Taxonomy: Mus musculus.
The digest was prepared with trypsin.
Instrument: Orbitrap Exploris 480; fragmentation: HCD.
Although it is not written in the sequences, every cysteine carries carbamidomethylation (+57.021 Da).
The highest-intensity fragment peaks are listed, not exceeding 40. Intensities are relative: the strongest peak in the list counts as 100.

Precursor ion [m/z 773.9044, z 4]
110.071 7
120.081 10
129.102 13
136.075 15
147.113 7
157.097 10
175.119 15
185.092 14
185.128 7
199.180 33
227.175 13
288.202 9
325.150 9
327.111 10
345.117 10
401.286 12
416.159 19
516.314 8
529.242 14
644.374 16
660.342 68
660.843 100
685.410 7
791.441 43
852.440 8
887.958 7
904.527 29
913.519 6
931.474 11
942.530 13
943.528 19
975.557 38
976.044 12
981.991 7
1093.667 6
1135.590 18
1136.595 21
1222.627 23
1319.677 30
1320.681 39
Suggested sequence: QPHILLLDEATSALDTESEKVVQEALDK
Confidence: 0.60
Competing matches: something unlisted (0.40)
Ion assignments: {"imm. H": 110.071, "y1-H2O": 129.102, "y1": 147.113, "b6-NH3": 685.410, "y15++": 852.440, "y16++": 887.958, "b8-NH3": 913.519, "y17++": 931.474, "y18++": 981.991}
Probable second peptide in the scan: LLPSCALFQDLLR, 2+, precursor 773.43. Ions: y1 175.119, b2 227.175, y2 288.202, y3 401.286, y4 516.314, y5 644.374, y6 791.441, y7 904.527, y8 975.557, y9 1135.590, y10 1222.627, y11 1319.677